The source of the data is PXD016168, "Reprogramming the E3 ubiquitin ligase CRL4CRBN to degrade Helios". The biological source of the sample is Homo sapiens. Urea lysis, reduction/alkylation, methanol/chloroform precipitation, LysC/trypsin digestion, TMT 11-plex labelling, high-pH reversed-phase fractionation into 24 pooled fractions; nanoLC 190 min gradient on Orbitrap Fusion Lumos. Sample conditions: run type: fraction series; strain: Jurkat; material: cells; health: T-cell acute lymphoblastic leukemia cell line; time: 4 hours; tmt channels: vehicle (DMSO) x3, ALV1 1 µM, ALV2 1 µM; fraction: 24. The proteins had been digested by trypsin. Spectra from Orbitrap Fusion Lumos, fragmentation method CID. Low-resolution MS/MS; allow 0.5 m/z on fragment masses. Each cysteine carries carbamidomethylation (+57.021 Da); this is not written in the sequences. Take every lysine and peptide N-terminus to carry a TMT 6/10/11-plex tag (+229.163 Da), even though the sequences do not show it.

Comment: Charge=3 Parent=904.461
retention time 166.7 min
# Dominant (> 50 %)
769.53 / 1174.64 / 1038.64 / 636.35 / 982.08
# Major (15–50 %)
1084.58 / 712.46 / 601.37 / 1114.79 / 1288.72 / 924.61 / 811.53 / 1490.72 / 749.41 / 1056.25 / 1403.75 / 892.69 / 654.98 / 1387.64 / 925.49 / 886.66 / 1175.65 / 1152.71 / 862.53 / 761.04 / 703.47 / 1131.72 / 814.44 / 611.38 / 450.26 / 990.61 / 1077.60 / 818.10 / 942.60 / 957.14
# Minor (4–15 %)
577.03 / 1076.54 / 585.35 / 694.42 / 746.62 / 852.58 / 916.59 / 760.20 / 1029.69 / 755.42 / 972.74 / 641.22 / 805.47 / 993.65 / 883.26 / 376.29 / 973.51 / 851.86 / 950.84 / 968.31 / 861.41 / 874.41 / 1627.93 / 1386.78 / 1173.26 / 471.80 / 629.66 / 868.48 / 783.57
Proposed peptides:
#1 ELEPLLCHSDNPSQLIWTSSR	confident
Mods: only the fixed ones
Elemental formula: C115[13C]4H188N31[15N]O38S
Calculated mass: 2710.3588 Da
Intensity explained: 70%
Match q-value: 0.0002
Protein: 3-keto-steroid reductase/17-beta-hydroxysteroid dehydrogenase 7 (HSD17B7, P56937)
Residues: 152-172
Organism: Homo sapiens
Observed mass: 2710.361 Da
Fragment ions:
mz,ion
769.53,b11^2+
1174.64,y10
1038.64,b16^2+
636.35,y5
982.08,b15^2+
1084.58,b7
712.46,b10^2+
601.37,b3
1288.72,y11
924.61,b6
811.53,b5
1490.72,y13
749.41,y6
1056.25,y18^2+
1403.75,y12
654.98,b9^2+
1175.65,y10 iso1
862.53,y7
703.47,b10-H2O^2+
1131.72,b17^2+
814.44,y14^2+
611.38,b8^2+
450.26,y4
990.61,y8
1077.60,y9
818.10,b12^2+
852.58,b13-H2O^2+
916.59,b14-H2O^2+
1029.69,b16-H2O^2+
805.47,y14-H2O^2+
950.84,y16^2+
861.41,b13^2+
1627.93,y14
1173.26,b18-H2O^2+